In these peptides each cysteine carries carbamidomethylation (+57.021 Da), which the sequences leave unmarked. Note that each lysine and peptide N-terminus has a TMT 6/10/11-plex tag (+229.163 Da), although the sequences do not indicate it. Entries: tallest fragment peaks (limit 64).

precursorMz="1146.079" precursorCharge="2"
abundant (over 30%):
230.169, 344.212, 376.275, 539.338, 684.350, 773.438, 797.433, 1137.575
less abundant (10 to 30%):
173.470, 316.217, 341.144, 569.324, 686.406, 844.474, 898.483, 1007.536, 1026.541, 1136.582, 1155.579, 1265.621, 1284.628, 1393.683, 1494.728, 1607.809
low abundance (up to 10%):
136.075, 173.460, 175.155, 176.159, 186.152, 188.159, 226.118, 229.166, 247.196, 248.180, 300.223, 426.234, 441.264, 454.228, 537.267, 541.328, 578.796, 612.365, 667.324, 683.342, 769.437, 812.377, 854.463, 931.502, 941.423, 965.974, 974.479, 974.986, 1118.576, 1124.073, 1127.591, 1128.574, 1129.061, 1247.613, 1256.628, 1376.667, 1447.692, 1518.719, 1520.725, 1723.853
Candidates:
1. NPQDITQEEYASFYK, probability 99%
Calculated monoisotopic mass: 2290.1523 Da
Share of listed intensity explained: 87%
Bond coverage: 14 of 14
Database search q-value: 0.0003
Protein's organism: Chaetomium thermophilum
Order not fixed by the main ion series: none
Labelled peaks: 136.075: Y immonium | 226.118: int(PQ) | 230.169: intact tag | 316.217: a1 | 341.144: int(PQD) | 344.212: b1 | 376.275: y1 | 441.264: b2 | 454.228: int(PQDI) | 539.338: y2 | 541.328: a3 | 569.324: b3 | 667.324: b4-NH3 | 684.350: b4 | 686.406: y3 | 769.437: a5 | 773.438: y4 | 797.433: b5 | 844.474: y5 | 898.483: b6 | 965.974: y14-NH3^2 | 974.479: y14^2 | 974.986: y14^2 iso1 | 1007.536: y6 | 1026.541: b7 | 1118.576: y7-H2O | 1127.591: a8 | 1136.582: y7 | 1137.575: precursor-NH3^2 | 1155.579: b8 | 1247.613: y8-H2O | 1256.628: a9 | 1265.621: y8 | 1284.628: b9 | 1393.683: y9 | 1447.692: b10 | 1494.728: y10 | 1518.719: b11 | 1607.809: y11

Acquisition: The sample was prepared from Thermochaetoides thermophila. The proteins underwent trypsin digestion. Run on Q Exactive Plus, fragmented with HCD.